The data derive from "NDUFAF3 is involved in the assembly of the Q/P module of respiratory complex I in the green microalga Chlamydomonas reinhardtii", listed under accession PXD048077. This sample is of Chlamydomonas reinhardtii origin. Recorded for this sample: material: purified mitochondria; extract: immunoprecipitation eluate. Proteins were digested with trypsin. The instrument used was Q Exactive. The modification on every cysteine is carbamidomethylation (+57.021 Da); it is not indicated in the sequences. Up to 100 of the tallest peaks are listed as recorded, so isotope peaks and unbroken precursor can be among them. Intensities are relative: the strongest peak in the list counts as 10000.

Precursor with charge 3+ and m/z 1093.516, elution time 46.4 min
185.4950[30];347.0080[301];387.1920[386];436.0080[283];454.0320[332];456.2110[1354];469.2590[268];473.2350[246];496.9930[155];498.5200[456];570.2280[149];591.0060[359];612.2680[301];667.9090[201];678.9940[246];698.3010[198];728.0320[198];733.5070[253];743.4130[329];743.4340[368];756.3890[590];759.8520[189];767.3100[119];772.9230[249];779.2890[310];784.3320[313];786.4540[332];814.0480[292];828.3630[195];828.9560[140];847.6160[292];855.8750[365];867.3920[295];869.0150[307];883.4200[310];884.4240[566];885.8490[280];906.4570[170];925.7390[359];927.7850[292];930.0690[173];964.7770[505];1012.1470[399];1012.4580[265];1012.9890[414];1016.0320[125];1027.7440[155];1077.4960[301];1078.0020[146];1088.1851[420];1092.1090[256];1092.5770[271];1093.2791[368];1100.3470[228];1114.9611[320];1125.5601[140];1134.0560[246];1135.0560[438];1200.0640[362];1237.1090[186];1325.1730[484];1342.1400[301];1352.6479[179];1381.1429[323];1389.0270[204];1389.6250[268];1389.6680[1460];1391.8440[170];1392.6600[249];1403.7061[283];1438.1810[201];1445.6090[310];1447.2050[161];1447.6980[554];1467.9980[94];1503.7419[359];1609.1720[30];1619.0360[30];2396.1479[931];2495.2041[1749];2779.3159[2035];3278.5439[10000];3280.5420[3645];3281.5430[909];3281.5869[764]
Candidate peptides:
  TGDINPDAVELENVTGAYWRGDEANAMLTR 90%
Chemical formula: C139H216N40O50S
Calculated mass: 3277.5310 Da
Matched intensity: 38%
Cleavages seen: 8 of 29
From protein: threonine--tRNA ligase (CHLRE_10g421600v5, A0A2K3D985)
Position in protein: 172-201
Precursor neutral mass: 3277.526 Da
Interpreted peaks:
b_4: 387.1920
b_9: 883.4200
b_10: 1012.4580
y_18²⁺: 1012.9890
y_10: 1077.4960
b_11: 1125.5601
y_20²⁺: 1134.0560
y_25-NH3²⁺: 1381.1429
y_25²⁺: 1389.6680
y_26-NH3²⁺: 1438.1810
y_21: 2396.1479
y_22: 2495.2041
prec: 3278.5439